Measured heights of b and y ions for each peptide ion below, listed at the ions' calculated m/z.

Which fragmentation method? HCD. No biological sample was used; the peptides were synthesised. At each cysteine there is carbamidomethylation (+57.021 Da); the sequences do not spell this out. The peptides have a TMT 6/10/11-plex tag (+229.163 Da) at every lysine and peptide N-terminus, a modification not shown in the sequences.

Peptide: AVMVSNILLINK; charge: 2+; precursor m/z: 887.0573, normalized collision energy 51
(301.207,100) b1
(376.276,11) y1
(400.276,80) b2
(490.319,9) y2
(531.316,57) b3
(603.403,5) y3
(630.385,21) b4
(716.487,1) y4
(717.417,15) b5
(831.460,16) b6
(944.544,3) b7

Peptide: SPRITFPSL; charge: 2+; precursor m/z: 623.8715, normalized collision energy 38
(132.102,5) y1
(219.134,23) y2
(316.187,100) y3
(317.202,38) b1
(342.224,2) b4++
(392.748,18) b5++
(463.255,12) y4
(466.282,34) b6++
(514.808,34) b7++
(558.324,42) b8++
(570.356,5) b3
(683.440,4) b4
(784.488,9) b5
(930.541,29) y8
(931.556,30) b6
(1115.641,2) b8

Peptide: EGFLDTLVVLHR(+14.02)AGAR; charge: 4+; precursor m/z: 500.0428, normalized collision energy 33
(175.119,4) y1
(298.519,1) y8+++
(331.542,2) y9+++
(341.199,8) y6++
(359.213,3) b1
(369.237,2) y10+++
(374.215,3) y4
(397.741,16) y7++
(402.919,2) y11+++
(416.234,13) b2
(447.275,54) y8++
(496.809,100) y9++
(553.351,33) y10++
(563.303,57) b3
(603.875,27) y11++
(661.389,32) y12++
(676.387,17) b4
(717.931,2) y13++
(791.414,25) b5
(892.461,14) b6
(1005.545,3) b7

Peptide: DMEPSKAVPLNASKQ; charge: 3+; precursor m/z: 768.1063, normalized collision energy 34
(147.076,27) y1
(345.197,95) b1
(476.238,14) b2
(493.795,9) y7++
(504.334,9) y2
(573.815,41) b6++
(578.848,5) y9++
(591.366,18) y3
(605.280,45) b3
(609.334,100) b7++
(658.868,100) b8++
(662.403,14) y4
(707.394,5) b9++
(763.936,9) b10++
(776.446,18) y5
(820.958,9) b11++
(849.519,27) y12++
(856.476,5) b12++
(889.530,9) y6
(979.561,5) y14++
(986.583,91) y7
(1085.652,9) y8
(1146.623,5) b6
(1156.689,9) y9
(1217.660,9) b7
(1316.728,14) b8

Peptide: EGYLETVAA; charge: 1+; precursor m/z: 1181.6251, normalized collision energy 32
(359.213,29) b1
(416.234,24) b2
(579.298,82) b3
(692.382,60) b4
(821.424,100) b5
(922.472,94) b6
(1021.540,51) b7
(1092.578,30) b8

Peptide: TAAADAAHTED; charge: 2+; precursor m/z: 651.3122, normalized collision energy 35
(331.218,4) b1
(364.135,4) y3
(402.255,5) b2
(469.748,25) b8++
(473.292,9) b3
(501.194,11) y4
(520.272,13) b9++
(544.329,9) b4
(584.793,4) b10++
(659.356,46) b5
(730.393,46) b6
(801.430,100) b7

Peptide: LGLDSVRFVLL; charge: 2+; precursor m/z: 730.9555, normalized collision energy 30
(132.102,4) y1
(245.186,19) y2
(343.254,74) b1
(344.254,7) y3
(400.276,11) b2
(485.798,39) b7++
(513.360,15) b3
(559.332,19) b8++
(559.832,5) y10++
(608.866,52) b9++
(628.387,93) b4
(665.408,100) b10++
(715.419,11) b5
(814.487,9) b6
(833.524,81) y7
(948.551,10) y8
(1061.635,8) y9
(1118.657,66) y10

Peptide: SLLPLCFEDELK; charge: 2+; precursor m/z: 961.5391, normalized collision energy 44
(317.202,91) b1
(376.276,44) y1
(430.286,100) b2
(489.360,22) y2
(543.370,42) b3
(618.402,19) y3
(640.423,3) b4
(733.429,9) y4
(753.507,4) b5
(862.472,4) y5
(913.538,1) b6
(1009.540,3) y6
(1169.571,3) y7
(1379.708,3) y9

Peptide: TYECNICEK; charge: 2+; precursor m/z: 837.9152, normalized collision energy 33
(331.218,90) b1
(376.276,100) y1
(494.281,42) b2
(505.318,36) y2
(526.757,1) y6++
(623.324,63) b3
(665.349,84) y3
(672.810,1) y8++
(778.433,27) y4
(783.354,24) b4
(892.476,25) y5
(897.397,47) b5
(1010.481,33) b6
(1052.507,37) y6
(1170.512,11) b7
(1181.549,20) y7
(1299.555,18) b8
(1344.613,25) y8

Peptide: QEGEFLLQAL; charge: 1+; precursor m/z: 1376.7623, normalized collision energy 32
(358.229,19) b1
(487.271,33) b2
(544.293,9) b3
(673.335,70) b4
(820.404,86) b5
(933.488,100) b6
(1046.572,69) b7
(1174.631,42) b8
(1245.668,17) b9